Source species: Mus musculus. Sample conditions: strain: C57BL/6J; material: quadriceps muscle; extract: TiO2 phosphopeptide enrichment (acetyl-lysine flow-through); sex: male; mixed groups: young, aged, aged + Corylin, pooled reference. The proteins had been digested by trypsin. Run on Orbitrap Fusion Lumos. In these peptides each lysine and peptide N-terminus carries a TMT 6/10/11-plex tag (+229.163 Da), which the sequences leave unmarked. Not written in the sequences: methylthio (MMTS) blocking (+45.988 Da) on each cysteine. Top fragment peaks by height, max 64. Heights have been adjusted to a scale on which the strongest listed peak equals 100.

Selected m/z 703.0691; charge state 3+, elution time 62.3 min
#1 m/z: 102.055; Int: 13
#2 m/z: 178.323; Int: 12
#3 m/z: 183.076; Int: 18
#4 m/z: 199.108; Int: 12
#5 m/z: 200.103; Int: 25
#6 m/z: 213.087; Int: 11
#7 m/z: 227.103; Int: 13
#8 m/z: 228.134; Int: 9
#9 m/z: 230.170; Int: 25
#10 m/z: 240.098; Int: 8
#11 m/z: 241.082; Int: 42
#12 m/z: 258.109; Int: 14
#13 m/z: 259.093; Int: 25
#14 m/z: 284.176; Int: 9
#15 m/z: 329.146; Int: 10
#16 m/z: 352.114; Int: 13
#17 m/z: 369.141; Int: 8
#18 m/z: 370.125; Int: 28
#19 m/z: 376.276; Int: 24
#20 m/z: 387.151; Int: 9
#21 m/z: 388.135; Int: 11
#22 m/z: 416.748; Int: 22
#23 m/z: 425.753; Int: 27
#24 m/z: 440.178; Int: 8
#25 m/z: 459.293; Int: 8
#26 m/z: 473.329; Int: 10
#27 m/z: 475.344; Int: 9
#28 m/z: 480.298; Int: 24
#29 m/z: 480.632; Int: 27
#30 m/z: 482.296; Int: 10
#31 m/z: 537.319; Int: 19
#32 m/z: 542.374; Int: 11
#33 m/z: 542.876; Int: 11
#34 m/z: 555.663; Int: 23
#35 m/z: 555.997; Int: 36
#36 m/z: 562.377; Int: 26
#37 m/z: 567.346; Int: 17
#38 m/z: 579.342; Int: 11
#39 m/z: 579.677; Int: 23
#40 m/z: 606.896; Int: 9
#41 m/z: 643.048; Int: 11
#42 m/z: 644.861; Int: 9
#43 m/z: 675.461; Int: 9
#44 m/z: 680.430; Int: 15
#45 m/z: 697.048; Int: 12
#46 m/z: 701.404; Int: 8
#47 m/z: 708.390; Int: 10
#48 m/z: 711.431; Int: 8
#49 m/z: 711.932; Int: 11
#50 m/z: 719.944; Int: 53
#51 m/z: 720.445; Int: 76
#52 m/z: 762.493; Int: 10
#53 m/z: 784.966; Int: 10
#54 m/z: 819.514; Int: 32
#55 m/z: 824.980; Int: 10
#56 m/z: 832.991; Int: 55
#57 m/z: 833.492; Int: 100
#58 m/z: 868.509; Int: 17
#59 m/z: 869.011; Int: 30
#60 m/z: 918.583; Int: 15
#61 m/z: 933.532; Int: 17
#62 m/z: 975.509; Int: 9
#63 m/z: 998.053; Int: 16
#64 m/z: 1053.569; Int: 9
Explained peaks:
* 230.170 = tag ion
* 284.176 = b3²⁺
* 376.276 = y1
* 425.753 = b6-H3PO4²⁺
* 475.344 = y2
* 482.296 = b7-H3PO4²⁺
* 562.377 = y3
* 567.346 = b3
* 675.461 = y4
* 680.430 = b4
* 762.493 = y5
* 819.514 = y6
* 918.583 = y7
Top hit: VTHLS[+79.9663]TLQVGSLSVK (about even); or VTHLST[+79.9663]LQVGSLSVK (about even)
Taxon: Mus musculus
Measured neutral mass: 2106.185 Da